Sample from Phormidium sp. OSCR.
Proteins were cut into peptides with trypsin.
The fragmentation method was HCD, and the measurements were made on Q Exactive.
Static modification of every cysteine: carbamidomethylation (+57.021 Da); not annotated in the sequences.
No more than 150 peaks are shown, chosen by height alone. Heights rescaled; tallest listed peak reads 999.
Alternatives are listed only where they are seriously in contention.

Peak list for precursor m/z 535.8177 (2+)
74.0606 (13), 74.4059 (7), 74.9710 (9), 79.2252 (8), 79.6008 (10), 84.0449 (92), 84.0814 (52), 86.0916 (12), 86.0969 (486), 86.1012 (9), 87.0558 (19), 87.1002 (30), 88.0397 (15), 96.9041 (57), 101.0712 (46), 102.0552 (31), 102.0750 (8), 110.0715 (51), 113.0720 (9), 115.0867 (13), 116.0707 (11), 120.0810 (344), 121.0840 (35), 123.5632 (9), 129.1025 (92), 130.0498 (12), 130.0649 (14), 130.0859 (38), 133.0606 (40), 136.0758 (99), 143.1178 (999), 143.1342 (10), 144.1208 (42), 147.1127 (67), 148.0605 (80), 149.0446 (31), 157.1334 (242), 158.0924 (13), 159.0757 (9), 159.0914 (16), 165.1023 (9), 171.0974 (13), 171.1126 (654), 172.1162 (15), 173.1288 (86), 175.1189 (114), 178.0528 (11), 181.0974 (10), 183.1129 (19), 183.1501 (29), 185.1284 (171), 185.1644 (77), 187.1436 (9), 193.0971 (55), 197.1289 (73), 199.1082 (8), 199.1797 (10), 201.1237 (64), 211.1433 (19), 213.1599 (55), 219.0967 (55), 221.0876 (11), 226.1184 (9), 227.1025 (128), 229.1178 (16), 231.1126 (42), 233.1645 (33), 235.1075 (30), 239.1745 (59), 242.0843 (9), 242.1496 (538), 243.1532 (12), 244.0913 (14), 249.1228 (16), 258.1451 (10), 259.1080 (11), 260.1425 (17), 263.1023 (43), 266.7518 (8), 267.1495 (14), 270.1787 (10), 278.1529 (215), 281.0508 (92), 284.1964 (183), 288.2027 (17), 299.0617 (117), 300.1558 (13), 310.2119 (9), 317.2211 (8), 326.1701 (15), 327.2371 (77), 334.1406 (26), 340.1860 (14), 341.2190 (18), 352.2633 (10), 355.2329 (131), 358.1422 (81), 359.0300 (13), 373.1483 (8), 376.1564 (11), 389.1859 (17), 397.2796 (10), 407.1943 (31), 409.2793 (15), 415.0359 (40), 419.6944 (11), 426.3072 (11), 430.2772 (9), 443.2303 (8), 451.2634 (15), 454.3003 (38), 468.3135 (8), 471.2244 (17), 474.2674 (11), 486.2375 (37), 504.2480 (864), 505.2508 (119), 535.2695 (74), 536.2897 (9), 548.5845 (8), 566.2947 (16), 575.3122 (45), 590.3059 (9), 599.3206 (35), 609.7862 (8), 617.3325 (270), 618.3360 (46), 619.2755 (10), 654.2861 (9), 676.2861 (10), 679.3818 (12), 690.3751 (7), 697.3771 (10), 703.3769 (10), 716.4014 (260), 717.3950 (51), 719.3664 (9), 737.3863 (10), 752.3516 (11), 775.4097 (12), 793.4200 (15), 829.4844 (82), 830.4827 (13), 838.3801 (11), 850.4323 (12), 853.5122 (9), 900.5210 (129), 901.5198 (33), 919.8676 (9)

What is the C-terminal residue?
Residue: lysine (K).

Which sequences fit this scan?
AVALVIPEMK (confidence 99%)

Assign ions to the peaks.
mz,ion
84.0449,immonium E-H2O
84.0814,immonium K-NH3
86.0969,immonium L/I
87.1002,immonium L/I iso1
102.0552,immonium E
129.1025,y1-H2O
130.0859,y1-NH3
143.1178,a2
144.1208,a2 iso1
147.1127,y1
157.1334,int. AL-CO
171.1126,b2
172.1162,b2 iso1
183.1501,int. IP-CO
185.1284,int. AL
185.1644,int. LV-CO
199.1082,int. PE-CO
211.1433,int. IP
213.1599,int. LV
227.1025,int. PE
242.1496,b3
243.1532,b3 iso1
260.1425,y2-H2O
278.1529,y2
284.1964,int. VAL
310.2119,int. VIP
327.2371,a4
340.1860,int. IPE
355.2329,b4
358.1422,int. PEM
389.1859,y3-H2O
397.2796,int. ALVI
407.1943,y3
426.3072,a5
454.3003,b5
471.2244,int. IPEM
486.2375,y4-H2O
504.2480,y4
505.2508,y4 iso1
599.3206,y5-H2O
617.3325,y5
618.3360,y5 iso1
716.4014,y6
829.4844,y7
830.4827,y7 iso1
900.5210,y8
901.5198,y8 iso1

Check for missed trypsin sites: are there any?
None present.

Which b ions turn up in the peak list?
b2, b3, b4 and b5.

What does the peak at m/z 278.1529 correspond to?
Identity of m/z 278.1529: y2 - the last 2 residues (MK), charge 1+.

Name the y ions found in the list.
y1, y2, y3, y4, y5, y6, y7 and y8.